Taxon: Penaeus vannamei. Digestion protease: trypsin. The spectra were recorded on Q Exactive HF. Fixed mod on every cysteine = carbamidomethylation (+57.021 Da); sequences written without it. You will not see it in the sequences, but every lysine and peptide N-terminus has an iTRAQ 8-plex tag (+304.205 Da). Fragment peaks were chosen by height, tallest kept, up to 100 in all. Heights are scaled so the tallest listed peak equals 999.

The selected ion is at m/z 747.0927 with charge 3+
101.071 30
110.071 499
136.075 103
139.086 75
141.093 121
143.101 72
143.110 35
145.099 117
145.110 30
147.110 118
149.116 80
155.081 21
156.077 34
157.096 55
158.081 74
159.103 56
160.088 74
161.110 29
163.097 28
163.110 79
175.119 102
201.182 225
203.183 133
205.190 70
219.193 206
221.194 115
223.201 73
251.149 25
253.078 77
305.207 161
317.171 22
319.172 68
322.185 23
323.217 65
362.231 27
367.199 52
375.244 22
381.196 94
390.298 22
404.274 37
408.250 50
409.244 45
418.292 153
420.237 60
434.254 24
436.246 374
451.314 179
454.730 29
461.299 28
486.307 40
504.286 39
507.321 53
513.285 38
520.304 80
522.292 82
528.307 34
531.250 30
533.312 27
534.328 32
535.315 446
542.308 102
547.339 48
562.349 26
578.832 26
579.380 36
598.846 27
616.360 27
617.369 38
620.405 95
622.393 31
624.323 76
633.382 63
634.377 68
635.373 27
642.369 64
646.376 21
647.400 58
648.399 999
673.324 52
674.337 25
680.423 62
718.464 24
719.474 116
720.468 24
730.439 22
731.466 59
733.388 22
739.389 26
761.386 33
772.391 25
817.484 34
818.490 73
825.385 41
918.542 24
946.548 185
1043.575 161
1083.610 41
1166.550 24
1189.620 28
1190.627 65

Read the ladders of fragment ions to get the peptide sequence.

Neutral mass 2238.256 Da (precursor m/z 747.0927, 3+).

y ions in order from the C-terminus, measured from water plus a proton (19.018):
y1 451.314: +432.296 = K(+304.21)
y2 579.380: +128.066 = Q
y3 680.423: +101.043 = T
y4 817.484: +137.061 = H
y6 1043.575: +226.091 = possibly E + P (order not shown)
Difference between MH+ and the last y ion: 1195.69 = an unassigned stretch

The b series is read from the N-terminus and starts from a proton (1.007):
b1 418.292: +417.285 = L/I with the terminal +304.21
b2 547.339: +129.047 = E
b3 634.377: +87.038 = S
b5 818.490: +184.113 = possibly A + L/I (order not shown)
b6 946.548: +128.058 = Q
b7 1083.610: +137.062 = H

b 1083.610 plus y 1043.575 differs from the neutral mass plus two protons by 113.09 = L/I

What the steps support is LES[184.113 Da]QHL[226.091 Da]HTQK; they leave the rest open. Read L as L or I.

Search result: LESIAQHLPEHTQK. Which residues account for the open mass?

184.113 Da is IA, whose residues add up to 184.121.
226.091 Da is PE, whose residues add up to 226.095.
The whole peptide comes to 2238.258 Da, against 2238.256 measured.

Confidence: secure, 99%
Assignments: 451.31 [y1], 579.38 [y2], 680.42 [y3], 817.48 [y4], 409.24 [y4++], 1043.58 [y6], 522.29 [y6++], 578.83 [y7++], 418.29 [b1], 547.34 [b2], 634.38 [b3], 818.49 [b5], 946.55 [b6], 1083.61 [b7], 542.31 [b7++], 598.85 [b8++], 562.35 [y2-NH3], 513.29 [y6-H2O++], 616.36 [b3-H2O], 533.31 [b7-H2O++], 390.30 [a1], 101.07 [imm Q], 110.07 [imm H]